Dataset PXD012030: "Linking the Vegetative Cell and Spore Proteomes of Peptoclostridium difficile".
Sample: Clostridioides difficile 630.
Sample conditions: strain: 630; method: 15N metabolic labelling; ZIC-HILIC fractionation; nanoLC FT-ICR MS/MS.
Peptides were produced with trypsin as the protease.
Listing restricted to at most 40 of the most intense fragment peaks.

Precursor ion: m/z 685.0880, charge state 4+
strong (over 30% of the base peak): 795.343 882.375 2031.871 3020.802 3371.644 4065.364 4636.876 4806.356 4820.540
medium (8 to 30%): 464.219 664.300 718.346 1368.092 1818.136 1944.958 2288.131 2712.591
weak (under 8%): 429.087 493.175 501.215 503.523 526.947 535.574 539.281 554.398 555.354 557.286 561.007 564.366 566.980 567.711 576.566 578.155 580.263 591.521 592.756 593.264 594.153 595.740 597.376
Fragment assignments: 464.219 y4, 501.215 y9-H2O++, 593.264 y5, 664.300 y6, 795.343 y7, 882.375 y8
Peptide call: M[Oxidation]TNPHDVIIRPVVTEHSMAEMGEK
Match probability: 55%
Lower-ranked matches: none
Measured neutral mass: 2736.323 Da